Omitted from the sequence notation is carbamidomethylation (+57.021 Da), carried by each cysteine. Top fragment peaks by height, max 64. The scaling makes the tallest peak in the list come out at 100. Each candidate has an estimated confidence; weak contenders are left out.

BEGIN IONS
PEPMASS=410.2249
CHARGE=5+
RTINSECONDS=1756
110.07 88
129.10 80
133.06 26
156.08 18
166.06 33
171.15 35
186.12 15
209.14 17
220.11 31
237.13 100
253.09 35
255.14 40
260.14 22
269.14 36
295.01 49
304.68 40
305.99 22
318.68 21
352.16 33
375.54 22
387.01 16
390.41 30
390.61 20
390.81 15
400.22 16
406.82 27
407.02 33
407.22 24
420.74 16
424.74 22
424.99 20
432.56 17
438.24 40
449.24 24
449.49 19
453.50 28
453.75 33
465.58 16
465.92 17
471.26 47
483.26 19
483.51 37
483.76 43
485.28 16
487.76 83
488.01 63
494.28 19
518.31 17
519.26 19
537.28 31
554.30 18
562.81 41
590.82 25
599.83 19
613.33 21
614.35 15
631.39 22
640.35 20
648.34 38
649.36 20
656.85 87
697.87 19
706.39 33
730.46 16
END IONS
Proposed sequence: VHDGKVVSTHEQVLRTKN
Estimated confidence: confident
Mods: none
Intensity explained: 53%
Organism: Homo sapiens
Precursor neutral mass: 2046.088 Da
Annotation:
110.07,H immonium
133.06,y1
186.12,int GK
209.14,a2
237.13,b2
253.09,int HD
260.14,b5-H2O 2+
269.14,b5 2+
318.68,b6 2+
352.16,b3
375.54,y9 3+
390.41,y17 5+
390.61,y17 5+ isotope
390.81,y17 5+ 2nd isotope
400.22,int DGKV
406.82,p-NH3 5+
407.02,p-NH3 5+ isotope
407.22,p-NH3 5+ 2nd isotope
438.24,y11 3+
471.26,y12 3+
485.28,y8-H2O 2+
494.28,y8 2+
518.31,y4
519.26,b5-H2O
537.28,b5
562.81,y9 2+
613.33,y10 2+
614.35,y5-NH3
631.39,y5
648.34,y11-NH3 2+
656.85,y11 2+
697.87,y12-NH3 2+
706.39,y12 2+
730.46,y6

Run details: Sample species: Homo sapiens. The spectra were recorded with HCD fragmentation.